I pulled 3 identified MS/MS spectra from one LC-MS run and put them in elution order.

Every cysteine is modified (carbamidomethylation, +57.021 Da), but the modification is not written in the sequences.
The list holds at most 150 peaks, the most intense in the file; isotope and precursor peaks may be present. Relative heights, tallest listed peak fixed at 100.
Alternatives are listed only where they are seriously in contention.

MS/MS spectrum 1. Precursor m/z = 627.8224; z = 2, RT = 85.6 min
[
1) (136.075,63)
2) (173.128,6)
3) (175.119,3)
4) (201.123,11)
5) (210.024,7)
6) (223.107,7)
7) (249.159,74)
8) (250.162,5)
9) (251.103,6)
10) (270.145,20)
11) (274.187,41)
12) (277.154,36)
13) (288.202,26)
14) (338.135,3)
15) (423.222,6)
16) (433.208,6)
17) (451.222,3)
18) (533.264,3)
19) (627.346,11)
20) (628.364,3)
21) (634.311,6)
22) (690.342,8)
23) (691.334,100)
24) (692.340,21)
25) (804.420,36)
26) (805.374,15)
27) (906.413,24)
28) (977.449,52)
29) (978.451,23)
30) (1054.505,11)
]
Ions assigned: 136.08: imm Y, 173.13: a2, 175.12: y1, 201.12: b2, 223.11: SY-CO internal, 249.16: YI-CO internal, 250.16: YI-CO internal iso1, 251.10: SY internal, 270.15: b3-H2O, 274.19: y2, 277.15: YI internal, 338.14: SSY internal, 423.22: a4, 433.21: b4-H2O, 451.22: b4, 533.26: y5, 634.31: y6, 691.33: y7, 692.34: y7 iso1, 804.42: y8, 1054.51: y10
Interpretation: LSSYIGTGSDVR
P(correct): 0.99

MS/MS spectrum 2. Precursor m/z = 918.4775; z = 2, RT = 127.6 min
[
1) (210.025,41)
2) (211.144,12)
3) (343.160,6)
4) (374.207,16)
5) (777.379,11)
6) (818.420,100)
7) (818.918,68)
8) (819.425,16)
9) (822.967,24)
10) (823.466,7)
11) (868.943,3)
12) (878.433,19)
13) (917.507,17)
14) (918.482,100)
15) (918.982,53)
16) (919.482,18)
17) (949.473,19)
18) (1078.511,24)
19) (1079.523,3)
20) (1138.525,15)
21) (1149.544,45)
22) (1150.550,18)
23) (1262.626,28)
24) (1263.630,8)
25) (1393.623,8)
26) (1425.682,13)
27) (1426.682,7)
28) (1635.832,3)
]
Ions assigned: 211.14: PL internal, 374.21: PLY internal, 777.38: y8, 818.42: y16²⁺, 818.92: y16²⁺ iso1, 819.43: y16²⁺ iso2, 868.94: y17²⁺, 878.43: y9, 918.48: precursor²⁺, 918.98: precursor²⁺ iso1, 919.48: precursor²⁺ iso2, 949.47: y10, 1078.51: y11, 1079.52: y11 iso1, 1149.54: y12, 1150.55: y12 iso1, 1262.63: y13, 1263.63: y13 iso1, 1425.68: y14, 1426.68: y14 iso1, 1635.83: y16
Interpretation: VTPLYIAEATSTGGRDGK
P(correct): 0.99

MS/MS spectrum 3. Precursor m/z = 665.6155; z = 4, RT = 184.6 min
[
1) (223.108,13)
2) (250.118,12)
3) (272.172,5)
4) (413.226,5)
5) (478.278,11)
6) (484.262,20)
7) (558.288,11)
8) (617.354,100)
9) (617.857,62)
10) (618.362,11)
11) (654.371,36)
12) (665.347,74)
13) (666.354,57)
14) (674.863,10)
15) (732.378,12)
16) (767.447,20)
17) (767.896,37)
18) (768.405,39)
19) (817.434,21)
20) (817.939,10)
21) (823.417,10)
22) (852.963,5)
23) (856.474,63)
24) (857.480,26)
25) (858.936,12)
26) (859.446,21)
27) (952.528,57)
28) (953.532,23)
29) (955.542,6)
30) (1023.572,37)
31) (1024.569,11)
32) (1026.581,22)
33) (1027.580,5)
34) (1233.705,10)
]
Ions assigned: 413.23: y3, 478.28: b9²⁺, 484.26: y4, 617.35: y12²⁺, 617.86: y12²⁺ iso1, 618.36: y12²⁺ iso2, 654.37: y6, 674.86: y13²⁺, 732.38: y14²⁺, 767.45: y7, 767.90: y15²⁺, 768.41: y15²⁺ iso1, 817.43: y16²⁺, 817.94: y16²⁺ iso1, 852.96: y17²⁺, 856.47: b8, 857.48: b8 iso1, 952.53: y9, 953.53: y9 iso1, 955.54: b9, 1023.57: y10, 1024.57: y10 iso1, 1026.58: b10, 1027.58: b10 iso1, 1233.71: y12
Interpretation: IGKVSELEVAVADDPLAGQLGIAHTR
P(correct): 0.99

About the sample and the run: Sample species: Pseudomonas putida KT2440. Sample conditions: strain: PaW85 (KT2440 isogenic); material: whole cells; genotype: truA deletion; medium: M9 glucose + casamino acids; time: mid-log phase. The peptides result from digestion with trypsin. Run on LTQ Orbitrap XL.